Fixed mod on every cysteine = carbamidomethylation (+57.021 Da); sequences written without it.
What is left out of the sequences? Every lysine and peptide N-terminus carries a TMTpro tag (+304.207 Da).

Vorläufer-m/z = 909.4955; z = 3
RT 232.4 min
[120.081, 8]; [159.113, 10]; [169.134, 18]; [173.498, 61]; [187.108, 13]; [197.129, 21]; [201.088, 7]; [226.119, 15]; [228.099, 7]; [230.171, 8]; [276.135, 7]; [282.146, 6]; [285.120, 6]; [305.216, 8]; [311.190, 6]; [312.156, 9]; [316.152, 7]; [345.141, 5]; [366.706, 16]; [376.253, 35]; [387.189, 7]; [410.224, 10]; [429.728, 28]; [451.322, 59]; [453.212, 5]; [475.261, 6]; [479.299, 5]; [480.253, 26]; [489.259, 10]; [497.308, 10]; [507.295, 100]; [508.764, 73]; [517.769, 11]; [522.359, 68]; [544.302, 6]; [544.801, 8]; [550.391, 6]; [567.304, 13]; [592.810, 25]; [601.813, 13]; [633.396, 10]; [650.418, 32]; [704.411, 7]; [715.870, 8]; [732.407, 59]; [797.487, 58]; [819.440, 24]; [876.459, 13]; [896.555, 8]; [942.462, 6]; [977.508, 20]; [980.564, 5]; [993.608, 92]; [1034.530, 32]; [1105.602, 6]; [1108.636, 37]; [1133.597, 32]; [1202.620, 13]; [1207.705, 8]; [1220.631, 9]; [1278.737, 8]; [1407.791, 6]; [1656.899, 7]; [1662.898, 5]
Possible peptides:
1. AMPQSGTGVSVEAVDPVFQAK (secure, 99%)
Formula: C108[13C]14H198N26[15N]4O37S | Theoretical neutral mass: 2725.4606 Da | Error: +1.5 ppm | Explained intensity: 70% | Bond coverage: 19 of 20 | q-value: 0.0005 | From protein: 26S proteasome non-ATPase regulatory subunit 14 (Psmd14, O35593) | Residues: 74-94 | Protein's organism: Mus musculus | Specificity: one end was not made by the enzyme | Stretches of unproven order: P3-Q4
Marked peaks:
ion	m/z
b2	507.30
y6	993.61
y2	522.36
y1	451.32
b4	732.41
y4	797.49
y7	1108.64
b1	376.25
b8	1034.53
b9	1133.60
y3	650.42
b5	819.44
internal PV	197.13
b7	977.51
internal PV-CO	169.13
internal PQ	226.12
b6	876.46
internal VS	187.11
b10-H2O	1202.62
internal VS-CO	159.11
y6^2+	497.31
y3-NH3	633.40
internal VDP	312.16
b10	1220.63
y8	1207.71
y5	896.56
y9	1278.74
intact tag	305.22
immonium F	120.08
internal SVE	316.15
internal FQ	276.14
a4	704.41
internal SVEA	387.19
internal EA	201.09
a9	1105.60
y10	1407.79
a2	479.30

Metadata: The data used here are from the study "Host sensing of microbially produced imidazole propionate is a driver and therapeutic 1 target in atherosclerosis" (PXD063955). In terms of species, the sample is from Mus musculus. Cleavage enzyme: trypsin. Fragment spectra were generated by HCD and measured on Orbitrap Fusion.